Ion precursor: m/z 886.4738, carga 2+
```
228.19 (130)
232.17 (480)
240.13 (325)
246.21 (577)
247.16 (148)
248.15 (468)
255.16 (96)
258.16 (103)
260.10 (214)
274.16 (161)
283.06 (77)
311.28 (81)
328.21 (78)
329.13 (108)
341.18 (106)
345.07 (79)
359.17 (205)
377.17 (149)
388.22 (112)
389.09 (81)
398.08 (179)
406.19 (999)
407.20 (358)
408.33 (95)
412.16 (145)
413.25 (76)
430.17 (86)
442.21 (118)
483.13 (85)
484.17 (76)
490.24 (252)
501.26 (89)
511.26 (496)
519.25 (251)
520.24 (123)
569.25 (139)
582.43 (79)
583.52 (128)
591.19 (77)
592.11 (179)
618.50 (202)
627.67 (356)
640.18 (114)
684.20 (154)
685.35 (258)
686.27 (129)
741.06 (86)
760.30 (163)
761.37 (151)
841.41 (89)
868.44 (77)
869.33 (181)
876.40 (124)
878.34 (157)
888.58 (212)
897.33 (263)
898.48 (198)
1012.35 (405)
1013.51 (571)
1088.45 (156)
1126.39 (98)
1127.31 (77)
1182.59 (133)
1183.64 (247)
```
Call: GSLATVRPDDLGAIC[+57.0215]VK
Confidence in the match: 0.99
Mods: carbamidomethylation on C15 | Formula: C75H130N22O25S | Share of listed intensity explained: 44% | Bonds covered: 10 of 16 | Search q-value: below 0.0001 | Protein's organism: Bacillus subtilis | Order not shown by the fragments: G1-L3, V6-R7, P8-D9, L11-G12, V16-K17
Peak identities:
228.19  y2-H2O
240.13  b3-H2O
246.21  y2
258.16  b3
329.13  b4
388.22  y3-H2O
406.19  y3
407.20  y3 isotope
412.16  b5-H2O
430.17  b5
501.26  a6 or y4-H2O
511.26  b6-H2O
519.25  y4
627.67  b13++
685.35  b7
686.27  b7 isotope
760.30  y7
897.33  b9
1012.35  b10
1182.59  b12

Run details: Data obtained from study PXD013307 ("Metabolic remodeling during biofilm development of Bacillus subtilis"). Source organism: Bacillus subtilis subsp. subtilis NCIB 3610 = ATCC 6051 = DSM 10. Experimental condition: strain: NCIB 3610; material: pellicle biofilm cells; time: 28 h. The protease used was trypsin. Fragmentation = HCD. The fragment scans are low resolution (about ±0.5 m/z).